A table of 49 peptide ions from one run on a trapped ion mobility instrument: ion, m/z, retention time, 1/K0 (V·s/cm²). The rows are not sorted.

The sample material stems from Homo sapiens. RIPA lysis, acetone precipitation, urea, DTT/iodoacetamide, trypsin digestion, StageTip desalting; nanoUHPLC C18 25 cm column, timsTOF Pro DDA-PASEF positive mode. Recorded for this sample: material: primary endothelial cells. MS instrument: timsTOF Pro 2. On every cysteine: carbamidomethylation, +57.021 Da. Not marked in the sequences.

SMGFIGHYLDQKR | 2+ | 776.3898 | 28.2 min | 1.067
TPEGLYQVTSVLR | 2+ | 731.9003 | 44.7 min | 1.008
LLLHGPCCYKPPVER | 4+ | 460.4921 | 22.7 min | 0.776
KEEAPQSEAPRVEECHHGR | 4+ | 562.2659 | 6.8 min | 0.840
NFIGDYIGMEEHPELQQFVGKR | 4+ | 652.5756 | 49.3 min | 0.886
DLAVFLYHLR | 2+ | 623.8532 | 52.5 min | 0.965
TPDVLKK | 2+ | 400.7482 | 8.5 min | 0.731
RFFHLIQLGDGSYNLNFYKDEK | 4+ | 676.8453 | 47.1 min | 0.949
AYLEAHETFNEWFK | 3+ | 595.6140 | 42.8 min | 0.830
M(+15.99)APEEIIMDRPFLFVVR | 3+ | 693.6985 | 57.4 min | 0.918
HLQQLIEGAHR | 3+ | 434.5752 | 13.6 min | 0.741
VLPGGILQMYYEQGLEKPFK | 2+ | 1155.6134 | 55.7 min | 1.364
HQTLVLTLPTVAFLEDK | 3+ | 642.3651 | 59.0 min | 0.957
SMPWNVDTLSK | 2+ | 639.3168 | 36.0 min | 0.917
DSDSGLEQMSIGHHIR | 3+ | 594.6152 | 20.2 min | 0.837
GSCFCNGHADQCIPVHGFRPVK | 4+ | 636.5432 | 21.9 min | 0.897
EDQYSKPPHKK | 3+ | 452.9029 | 4.2 min | 0.714
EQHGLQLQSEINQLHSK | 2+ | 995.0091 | 24.5 min | 1.239
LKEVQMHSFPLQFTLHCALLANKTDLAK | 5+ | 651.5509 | 48.8 min | 0.927
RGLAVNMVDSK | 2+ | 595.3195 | 16.4 min | 0.925
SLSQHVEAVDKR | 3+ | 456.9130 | 8.6 min | 0.738
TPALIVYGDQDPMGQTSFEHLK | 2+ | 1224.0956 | 44.9 min | 1.306
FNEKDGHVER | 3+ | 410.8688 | 6.3 min | 0.742
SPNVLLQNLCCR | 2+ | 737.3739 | 35.2 min | 0.995
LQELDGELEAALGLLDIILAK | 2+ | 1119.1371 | 64.4 min | 1.260
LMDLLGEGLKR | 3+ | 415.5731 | 36.4 min | 0.754
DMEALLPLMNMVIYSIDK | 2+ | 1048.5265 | 64.3 min | 1.181
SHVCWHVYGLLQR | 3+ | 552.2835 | 31.5 min | 0.854
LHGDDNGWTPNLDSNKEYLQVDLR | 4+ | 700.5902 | 40.2 min | 0.922
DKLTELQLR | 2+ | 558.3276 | 22.1 min | 0.876
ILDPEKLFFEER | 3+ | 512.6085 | 50.8 min | 0.766
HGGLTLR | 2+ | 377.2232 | 9.5 min | 0.760
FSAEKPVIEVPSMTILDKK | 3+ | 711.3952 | 44.4 min | 1.000
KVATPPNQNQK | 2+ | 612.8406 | 5.8 min | 0.895
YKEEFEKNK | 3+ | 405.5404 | 6.4 min | 0.730
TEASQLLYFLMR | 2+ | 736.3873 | 61.1 min | 0.983
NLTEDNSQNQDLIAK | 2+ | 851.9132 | 17.6 min | 1.063
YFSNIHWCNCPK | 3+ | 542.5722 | 24.2 min | 0.836
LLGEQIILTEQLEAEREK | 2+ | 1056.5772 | 45.3 min | 1.281
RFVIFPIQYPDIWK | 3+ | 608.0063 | 59.9 min | 0.860
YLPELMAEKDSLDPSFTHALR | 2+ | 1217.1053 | 46.7 min | 1.354
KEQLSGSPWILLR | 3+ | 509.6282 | 44.4 min | 0.794
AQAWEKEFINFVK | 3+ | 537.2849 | 47.4 min | 0.782
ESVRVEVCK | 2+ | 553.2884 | 10.1 min | 0.870
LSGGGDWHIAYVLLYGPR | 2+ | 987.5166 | 56.8 min | 1.151
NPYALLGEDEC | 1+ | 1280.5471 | 34.6 min | 1.549
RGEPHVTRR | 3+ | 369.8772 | 2.7 min | 0.696
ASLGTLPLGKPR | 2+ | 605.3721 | 24.0 min | 0.987
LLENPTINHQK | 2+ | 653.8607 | 12.7 min | 0.977